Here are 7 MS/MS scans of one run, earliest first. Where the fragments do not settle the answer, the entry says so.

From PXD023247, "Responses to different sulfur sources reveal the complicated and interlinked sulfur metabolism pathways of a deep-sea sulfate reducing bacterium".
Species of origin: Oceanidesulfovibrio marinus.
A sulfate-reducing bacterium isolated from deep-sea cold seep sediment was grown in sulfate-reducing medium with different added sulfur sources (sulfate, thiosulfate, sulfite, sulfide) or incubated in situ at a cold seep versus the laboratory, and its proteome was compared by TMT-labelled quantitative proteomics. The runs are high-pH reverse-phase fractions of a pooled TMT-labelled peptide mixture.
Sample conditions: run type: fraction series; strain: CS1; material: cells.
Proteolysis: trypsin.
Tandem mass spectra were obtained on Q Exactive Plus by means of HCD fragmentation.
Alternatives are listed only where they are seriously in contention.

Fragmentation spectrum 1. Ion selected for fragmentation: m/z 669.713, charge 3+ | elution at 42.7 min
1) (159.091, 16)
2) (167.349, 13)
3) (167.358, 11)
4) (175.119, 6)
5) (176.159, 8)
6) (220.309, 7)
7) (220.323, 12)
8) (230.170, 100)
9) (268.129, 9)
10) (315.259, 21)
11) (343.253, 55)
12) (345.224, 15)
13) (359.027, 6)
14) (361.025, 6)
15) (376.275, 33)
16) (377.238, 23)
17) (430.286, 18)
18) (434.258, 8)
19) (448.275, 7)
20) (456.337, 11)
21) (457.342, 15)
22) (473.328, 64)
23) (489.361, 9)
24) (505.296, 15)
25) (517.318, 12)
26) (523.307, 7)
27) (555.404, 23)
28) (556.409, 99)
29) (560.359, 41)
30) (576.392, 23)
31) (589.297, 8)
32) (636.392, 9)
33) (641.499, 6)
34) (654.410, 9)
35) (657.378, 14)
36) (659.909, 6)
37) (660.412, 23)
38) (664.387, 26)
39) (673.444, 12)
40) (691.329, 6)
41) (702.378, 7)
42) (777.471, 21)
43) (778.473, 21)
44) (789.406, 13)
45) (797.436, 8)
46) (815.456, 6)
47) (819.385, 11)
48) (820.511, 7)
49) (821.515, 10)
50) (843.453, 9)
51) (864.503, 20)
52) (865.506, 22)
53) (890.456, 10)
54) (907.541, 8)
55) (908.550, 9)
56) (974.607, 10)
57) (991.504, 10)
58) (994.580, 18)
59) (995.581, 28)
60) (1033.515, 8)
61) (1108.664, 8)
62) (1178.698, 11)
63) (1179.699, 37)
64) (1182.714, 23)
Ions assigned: {"y1 +K[TMT6plex]": 376.28, "y2 +L": 489.36, "y3 +S": 576.39, "y7": 974.61, "b4": 691.33, "b6 +AG": 819.39, "b8 +LT": 1033.52, "intact tag": 230.17}
Top hit: [TMT6plex]-MQSN[Deamidated]AGLTPSTLSLK[TMT6plex] [60%]; [TMT6plex]-MQ[Deamidated]SNAGLTPSTLSLK[TMT6plex] [10%]

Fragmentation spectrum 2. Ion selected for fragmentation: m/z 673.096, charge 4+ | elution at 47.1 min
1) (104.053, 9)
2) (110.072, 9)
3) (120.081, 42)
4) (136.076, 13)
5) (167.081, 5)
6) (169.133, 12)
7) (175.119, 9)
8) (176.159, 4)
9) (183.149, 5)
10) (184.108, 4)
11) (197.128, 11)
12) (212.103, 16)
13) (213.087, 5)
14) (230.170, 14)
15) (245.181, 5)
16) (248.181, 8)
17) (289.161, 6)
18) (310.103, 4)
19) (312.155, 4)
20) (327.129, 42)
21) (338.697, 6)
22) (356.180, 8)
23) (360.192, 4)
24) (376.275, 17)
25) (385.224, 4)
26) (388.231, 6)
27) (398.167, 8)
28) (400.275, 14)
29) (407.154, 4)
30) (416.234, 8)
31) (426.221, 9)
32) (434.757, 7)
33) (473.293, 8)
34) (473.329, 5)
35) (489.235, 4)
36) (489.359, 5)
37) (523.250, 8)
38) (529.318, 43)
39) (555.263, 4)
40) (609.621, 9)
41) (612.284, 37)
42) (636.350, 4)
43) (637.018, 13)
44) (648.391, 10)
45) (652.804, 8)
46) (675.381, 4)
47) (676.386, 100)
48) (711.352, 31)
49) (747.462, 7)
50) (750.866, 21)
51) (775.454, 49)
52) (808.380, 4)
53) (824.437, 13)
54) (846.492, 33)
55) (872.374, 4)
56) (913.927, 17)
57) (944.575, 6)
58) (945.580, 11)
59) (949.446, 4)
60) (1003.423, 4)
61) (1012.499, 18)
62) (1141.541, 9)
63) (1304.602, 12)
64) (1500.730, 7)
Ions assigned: {"y1 +R": 175.12, "y2 +N": 289.16, "y3 +H": 426.22, "y4 +E": 555.26, "y5 +G": 612.28, "y6 +V": 711.35, "y6^2": 356.18, "y7 +I": 824.44, "y9 +GM": 1012.50, "y10 +E": 1141.54, "y11 +Y": 1304.60, "y11^2": 652.80, "y13 +PV": 1500.73, "y13^2": 750.87, "y14^2 +D": 808.38, "b2 +[TMT6plex]-GE": 416.23, "b3 +L": 529.32, "b4 +F": 676.39, "b5 +V": 775.45, "b6 +A": 846.49, "a4": 648.39, "a5": 747.46, "internal-PV-28": 169.13, "internal-PV": 197.13, "internal-DP": 213.09, "internal-DPV": 312.16, "internal-NDP": 327.13, "internal-PVY": 360.19, "internal-PVYE": 489.24, "immonium M": 104.05, "immonium H": 110.07, "immonium F": 120.08, "immonium Y": 136.08, "intact tag": 230.17}
Top hit: [TMT6plex]-GELFVAP[Oxidation]NDPVYEGMIVGEHNR with an M+1 precursor [90%]

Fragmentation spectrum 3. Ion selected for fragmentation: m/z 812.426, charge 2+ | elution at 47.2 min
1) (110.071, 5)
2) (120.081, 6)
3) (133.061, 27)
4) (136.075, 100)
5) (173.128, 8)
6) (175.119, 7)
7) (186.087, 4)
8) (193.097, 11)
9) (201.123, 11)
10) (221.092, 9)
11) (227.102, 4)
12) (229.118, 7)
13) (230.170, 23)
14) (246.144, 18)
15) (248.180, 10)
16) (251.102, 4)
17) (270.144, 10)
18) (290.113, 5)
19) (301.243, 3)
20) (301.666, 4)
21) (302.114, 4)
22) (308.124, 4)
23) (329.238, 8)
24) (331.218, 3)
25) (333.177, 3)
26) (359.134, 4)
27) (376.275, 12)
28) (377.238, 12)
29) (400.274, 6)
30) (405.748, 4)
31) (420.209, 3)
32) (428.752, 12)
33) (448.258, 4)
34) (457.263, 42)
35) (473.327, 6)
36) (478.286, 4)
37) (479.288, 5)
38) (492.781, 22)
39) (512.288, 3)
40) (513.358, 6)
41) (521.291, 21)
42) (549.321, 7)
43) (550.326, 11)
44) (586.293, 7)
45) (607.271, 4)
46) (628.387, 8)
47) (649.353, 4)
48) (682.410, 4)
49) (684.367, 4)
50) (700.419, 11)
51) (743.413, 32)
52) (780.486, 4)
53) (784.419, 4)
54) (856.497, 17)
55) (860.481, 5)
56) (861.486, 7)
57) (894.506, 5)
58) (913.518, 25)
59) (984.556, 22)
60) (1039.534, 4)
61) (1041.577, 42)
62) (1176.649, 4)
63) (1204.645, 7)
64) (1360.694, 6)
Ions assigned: {"y1 +N": 133.06, "y2 +L": 246.14, "y3 +S": 333.18, "y4 +S": 420.21, "b1 +[TMT6plex]-V": 329.24, "b2 +A": 400.27, "b3 +L": 513.36, "b4 +D": 628.39, "b5 +D": 743.41, "b6 +L": 856.50, "b7 +G": 913.52, "b8 +A": 984.56, "b9 +G": 1041.58, "b10 +Y": 1204.65, "y2-17": 229.12, "b12-18": 1360.69, "a1": 301.24, "a10": 1176.65, "internal-SL-28": 173.13, "internal-GAG": 186.09, "internal-GY-28": 193.10, "internal-SL": 201.12, "internal-GY": 221.09, "internal-YS": 251.10, "internal-GYS-18": 290.11, "internal-GYS": 308.12, "immonium Y": 136.08, "intact tag": 230.17}
Top hit: [TMT6plex]-VALDDLGAGYSSLN [99%]

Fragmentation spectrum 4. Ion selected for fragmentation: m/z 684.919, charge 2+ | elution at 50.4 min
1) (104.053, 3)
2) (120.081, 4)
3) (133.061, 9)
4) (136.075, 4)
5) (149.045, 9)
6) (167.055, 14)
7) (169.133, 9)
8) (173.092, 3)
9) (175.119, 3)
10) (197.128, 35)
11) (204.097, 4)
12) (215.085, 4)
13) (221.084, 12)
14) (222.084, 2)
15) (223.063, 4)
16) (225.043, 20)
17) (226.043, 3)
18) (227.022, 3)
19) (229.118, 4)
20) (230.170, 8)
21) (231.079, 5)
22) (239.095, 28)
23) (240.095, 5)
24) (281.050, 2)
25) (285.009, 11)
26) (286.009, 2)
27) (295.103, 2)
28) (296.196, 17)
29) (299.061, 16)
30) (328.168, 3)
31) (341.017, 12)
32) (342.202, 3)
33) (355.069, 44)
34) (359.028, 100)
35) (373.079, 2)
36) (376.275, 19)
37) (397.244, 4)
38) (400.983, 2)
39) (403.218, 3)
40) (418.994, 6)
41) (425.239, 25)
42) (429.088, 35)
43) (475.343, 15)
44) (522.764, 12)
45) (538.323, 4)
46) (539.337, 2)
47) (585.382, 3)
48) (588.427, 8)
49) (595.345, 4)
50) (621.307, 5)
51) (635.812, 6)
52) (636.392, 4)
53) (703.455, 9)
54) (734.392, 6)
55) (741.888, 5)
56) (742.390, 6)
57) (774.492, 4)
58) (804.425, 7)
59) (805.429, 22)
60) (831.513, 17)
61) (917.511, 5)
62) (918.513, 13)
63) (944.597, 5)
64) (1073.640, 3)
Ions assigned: {"y1 +K[TMT6plex]": 376.28, "y2 +V": 475.34, "y3 +L": 588.43, "b2 +DI": 229.12, "b4 +PV": 425.24, "b5 +L": 538.32, "b6 +G": 595.35, "a4": 397.24, "intact tag": 230.17}
Top hit: DIPVLGWLVK[TMT6plex] [85%]

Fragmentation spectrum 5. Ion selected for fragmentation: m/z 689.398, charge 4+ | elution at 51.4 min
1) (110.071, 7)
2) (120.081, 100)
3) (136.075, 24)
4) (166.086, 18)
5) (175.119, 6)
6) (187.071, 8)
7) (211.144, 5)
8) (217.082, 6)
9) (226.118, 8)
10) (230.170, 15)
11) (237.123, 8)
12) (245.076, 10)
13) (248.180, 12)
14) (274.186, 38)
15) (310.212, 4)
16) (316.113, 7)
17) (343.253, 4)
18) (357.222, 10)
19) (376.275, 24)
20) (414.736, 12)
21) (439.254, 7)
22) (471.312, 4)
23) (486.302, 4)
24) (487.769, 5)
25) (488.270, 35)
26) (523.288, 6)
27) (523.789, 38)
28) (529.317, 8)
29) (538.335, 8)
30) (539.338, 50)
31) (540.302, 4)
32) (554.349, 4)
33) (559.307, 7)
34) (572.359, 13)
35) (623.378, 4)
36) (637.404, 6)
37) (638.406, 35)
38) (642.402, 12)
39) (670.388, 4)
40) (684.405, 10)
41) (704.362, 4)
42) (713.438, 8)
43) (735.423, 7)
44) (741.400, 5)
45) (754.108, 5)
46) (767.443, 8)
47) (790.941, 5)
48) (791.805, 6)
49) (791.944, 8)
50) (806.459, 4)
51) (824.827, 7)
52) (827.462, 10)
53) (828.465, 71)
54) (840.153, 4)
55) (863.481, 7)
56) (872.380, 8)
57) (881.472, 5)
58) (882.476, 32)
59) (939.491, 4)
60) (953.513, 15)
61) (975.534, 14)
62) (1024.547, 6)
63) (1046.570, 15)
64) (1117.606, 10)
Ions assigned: {"y1 +F": 166.09, "y2 +A": 237.12, "y6": 704.36, "b1 +[TMT6plex]-L": 343.25, "b2 +Q": 471.31, "b3 +T": 572.36, "b4 +Y": 735.42, "b5 +A": 806.46, "b6 +G": 863.48, "b12^2": 741.40, "b13^2 +V": 790.94, "b15^3 +IK[TMT6plex]": 684.41, "b19^3": 840.15, "b3-18": 554.35, "internal-AGP": 226.12, "immonium H": 110.07, "immonium F": 120.08, "immonium Y": 136.08, "intact tag": 230.17}
Top hit: [TMT6plex]-LQTYAGPALAEHVIK[TMT6plex]PQIEAF [90%]

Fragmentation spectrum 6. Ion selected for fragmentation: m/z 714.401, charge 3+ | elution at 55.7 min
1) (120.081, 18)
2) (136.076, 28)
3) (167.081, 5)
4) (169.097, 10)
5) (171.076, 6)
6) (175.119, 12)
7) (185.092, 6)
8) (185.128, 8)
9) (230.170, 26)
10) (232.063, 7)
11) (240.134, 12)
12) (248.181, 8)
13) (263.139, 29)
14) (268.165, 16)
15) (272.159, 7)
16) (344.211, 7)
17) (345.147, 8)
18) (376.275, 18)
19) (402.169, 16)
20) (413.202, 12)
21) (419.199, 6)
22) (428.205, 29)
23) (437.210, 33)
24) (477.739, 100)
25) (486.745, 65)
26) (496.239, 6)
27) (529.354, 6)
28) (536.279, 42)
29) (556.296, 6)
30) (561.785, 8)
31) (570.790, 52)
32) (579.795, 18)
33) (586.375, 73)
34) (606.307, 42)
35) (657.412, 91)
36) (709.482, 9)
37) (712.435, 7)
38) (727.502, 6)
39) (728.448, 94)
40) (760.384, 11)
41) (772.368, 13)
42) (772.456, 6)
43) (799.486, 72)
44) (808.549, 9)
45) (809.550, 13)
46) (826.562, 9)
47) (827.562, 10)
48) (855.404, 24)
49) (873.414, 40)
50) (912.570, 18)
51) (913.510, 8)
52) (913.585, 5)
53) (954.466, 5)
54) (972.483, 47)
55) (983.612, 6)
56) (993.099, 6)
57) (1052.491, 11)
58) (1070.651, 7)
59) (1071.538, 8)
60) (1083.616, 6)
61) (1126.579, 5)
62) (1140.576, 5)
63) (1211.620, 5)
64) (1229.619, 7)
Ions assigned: {"y1 +K[TMT6plex]": 376.28, "y3 +D[Dehydrated]L": 586.38, "y4 +A": 657.41, "y5 +A": 728.45, "y6 +A": 799.49, "y7 +L": 912.57, "y8 +A": 983.61, "b1 +[TMT6plex]-N": 344.21, "b3 +PD": 556.30, "b5 +TD": 772.37, "b6 +T": 873.41, "b7 +V": 972.48, "b10 +VSA": 1229.62, "b6-18": 855.40, "b7-18": 954.47, "b9-18": 1140.58, "b10-18": 1211.62, "internal-AL": 185.13, "internal-SAL": 272.16, "intact tag": 230.17}
Top hit: [TMT6plex]-NPDTDTVVSALAAAD[Dehydrated]LK[TMT6plex] [90%]

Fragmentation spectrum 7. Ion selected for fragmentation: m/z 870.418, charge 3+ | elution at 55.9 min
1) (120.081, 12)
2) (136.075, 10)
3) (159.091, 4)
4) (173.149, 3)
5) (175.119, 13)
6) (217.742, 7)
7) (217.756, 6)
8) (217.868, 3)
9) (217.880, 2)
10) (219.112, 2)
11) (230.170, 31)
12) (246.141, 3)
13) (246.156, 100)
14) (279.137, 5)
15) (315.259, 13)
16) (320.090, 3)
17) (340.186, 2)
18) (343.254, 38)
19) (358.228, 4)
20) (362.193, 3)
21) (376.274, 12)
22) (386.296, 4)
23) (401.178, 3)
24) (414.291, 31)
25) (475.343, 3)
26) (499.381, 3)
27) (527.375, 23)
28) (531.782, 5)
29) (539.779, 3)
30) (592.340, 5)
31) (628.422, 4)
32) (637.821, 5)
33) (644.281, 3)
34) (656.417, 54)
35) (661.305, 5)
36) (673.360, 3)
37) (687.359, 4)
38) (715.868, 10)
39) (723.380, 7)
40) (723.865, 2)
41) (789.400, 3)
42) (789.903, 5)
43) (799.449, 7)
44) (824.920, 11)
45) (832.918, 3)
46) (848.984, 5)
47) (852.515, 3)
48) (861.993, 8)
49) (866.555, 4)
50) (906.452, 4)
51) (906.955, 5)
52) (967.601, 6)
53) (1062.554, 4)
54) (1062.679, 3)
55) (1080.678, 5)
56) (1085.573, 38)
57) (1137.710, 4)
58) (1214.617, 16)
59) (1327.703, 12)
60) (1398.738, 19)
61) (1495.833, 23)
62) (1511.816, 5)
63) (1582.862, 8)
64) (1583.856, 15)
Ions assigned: {"y2 +M[Oxidation]L": 279.14, "b1 +[TMT6plex]-Q": 358.23, "b3 +PH": 592.34, "b4 +M": 723.38, "b4^2": 362.19, "b7 +PIE": 1062.55, "b7^2": 531.78, "b9^2 +PD": 637.82, "b10^2 +V": 687.36, "b11^2 +G": 715.87, "b12^2 +F": 789.40, "b13^2 +A": 824.92, "b14^2 +Y": 906.45, "immonium F": 120.08, "immonium Y": 136.08, "intact tag": 230.17, "b12^2 M+1": 789.90, "b14^2 M+1": 906.96}
Top hit: [TMT6plex]-QPHMPIEPDVGFAYFAEDGM[Oxidation]L [90%]